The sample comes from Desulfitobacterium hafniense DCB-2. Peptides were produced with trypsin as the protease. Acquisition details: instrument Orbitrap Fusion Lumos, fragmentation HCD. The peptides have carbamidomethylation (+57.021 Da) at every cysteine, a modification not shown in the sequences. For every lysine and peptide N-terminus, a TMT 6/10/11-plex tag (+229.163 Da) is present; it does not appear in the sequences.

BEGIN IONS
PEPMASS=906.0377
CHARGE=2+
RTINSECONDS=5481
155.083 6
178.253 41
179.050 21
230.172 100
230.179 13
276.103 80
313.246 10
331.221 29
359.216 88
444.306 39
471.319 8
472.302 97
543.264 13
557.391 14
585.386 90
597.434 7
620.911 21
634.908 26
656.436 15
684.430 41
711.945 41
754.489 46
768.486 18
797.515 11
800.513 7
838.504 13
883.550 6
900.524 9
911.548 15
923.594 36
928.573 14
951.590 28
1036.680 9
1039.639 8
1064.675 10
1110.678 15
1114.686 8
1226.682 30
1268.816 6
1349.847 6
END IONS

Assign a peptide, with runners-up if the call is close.
EILPTQKPGLPC (confidence 99%)

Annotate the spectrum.
179.050 (y1), 276.103 (y2), 543.264 (y5), 900.524 (y6), 1226.682 (y9), 359.216 (b1), 472.302 (b2), 585.386 (b3), 911.548 (b6), 1268.816 (b7), 634.908 (b7++), 711.945 (b9++), 768.486 (b10++), 331.221 (a1), 444.306 (a2), 557.391 (a3), 883.550 (a6), 155.083 (internal PG), 684.430 (internal PTQK), 838.504 (internal PTQKPG), 230.172 (intact tag)

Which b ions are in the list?
b1, b2, b3, b6, b7, b9 and b10.